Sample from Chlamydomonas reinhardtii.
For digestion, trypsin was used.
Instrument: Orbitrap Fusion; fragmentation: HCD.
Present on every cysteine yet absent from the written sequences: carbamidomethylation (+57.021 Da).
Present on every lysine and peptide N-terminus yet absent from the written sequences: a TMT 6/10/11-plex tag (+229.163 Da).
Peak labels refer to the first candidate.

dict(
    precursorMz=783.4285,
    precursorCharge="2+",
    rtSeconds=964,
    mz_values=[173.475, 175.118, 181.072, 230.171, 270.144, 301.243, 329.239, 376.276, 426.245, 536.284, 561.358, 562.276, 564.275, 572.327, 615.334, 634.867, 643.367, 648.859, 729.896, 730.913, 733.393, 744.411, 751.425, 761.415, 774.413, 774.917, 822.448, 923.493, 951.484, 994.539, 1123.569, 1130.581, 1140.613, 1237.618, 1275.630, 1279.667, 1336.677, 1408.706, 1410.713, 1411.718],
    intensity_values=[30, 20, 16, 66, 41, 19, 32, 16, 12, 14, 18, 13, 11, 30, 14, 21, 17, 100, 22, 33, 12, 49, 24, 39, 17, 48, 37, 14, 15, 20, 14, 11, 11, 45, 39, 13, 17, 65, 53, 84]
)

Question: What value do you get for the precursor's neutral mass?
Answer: Mass (neutral) 1564.842 Da, computed as (m/z − 1.00728) × 2.

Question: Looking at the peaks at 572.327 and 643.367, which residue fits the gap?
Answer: The residue matching the gap of 71.040 is alanine (A), residue mass 71.037.

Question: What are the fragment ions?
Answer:
y3 270.144
y4 426.245
y8 822.448
y9 923.493
y10 994.539
y11 1123.569
y12 1237.618
b1 329.239
b3 572.327
b4 643.367
b5 744.411
b9 1140.613
b10 2+ 648.859
b10-NH3 1279.667
a1 301.243
precursor-H2O 2+ 774.413
precursor-NH3 2+ 774.917
cleaved tag 230.171

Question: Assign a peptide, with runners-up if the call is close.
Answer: VNEATPLGERPPG, probability 99%